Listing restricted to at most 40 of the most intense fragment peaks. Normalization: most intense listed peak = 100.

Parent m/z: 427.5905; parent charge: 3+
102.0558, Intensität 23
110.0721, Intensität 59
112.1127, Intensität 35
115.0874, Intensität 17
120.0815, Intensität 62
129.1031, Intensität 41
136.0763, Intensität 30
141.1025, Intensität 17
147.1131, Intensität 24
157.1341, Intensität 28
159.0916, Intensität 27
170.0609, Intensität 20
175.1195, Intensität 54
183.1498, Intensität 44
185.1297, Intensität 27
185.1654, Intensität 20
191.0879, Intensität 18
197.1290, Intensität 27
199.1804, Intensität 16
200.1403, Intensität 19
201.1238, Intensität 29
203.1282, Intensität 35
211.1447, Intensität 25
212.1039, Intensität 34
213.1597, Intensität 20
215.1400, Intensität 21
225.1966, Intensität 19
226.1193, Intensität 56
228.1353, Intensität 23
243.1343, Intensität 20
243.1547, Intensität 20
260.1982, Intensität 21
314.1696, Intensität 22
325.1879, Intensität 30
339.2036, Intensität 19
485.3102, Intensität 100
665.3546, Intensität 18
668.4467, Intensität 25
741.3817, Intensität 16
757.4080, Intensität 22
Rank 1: LPNISASIPQLK
Confidence: fairly confident, 90%
Modifications: none | Formula: C58H101N15O17 | Theoretical neutral mass: 1279.7500 Da | Mass error: -0.2 ppm | Share of listed intensity explained: 26% | Cleavages seen: 5 of 11 | Protein: Isocitrate dehydrogenase [NADP] (icd2, A0ABY3ZAJ5) | Organism: Streptomyces rimosus | Precursor neutral mass: 1279.750 Da
Fragment assignments:
- 485.3102: y4
- 183.1498: a2
- 129.1031: y1-H2O
- 325.1879: b3
- 211.1447: b2
- 147.1131: y1
- 260.1982: y2
- 339.2036: internal-IPQ

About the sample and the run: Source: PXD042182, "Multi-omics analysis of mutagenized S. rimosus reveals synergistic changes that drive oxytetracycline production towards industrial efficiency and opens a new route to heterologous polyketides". The sample under study is from Streptomyces rimosus subsp. rimosus. The digestion used trypsin. Data acquired on Q Exactive HF. Charge deconvolution was applied to those fragments whose charge was readable.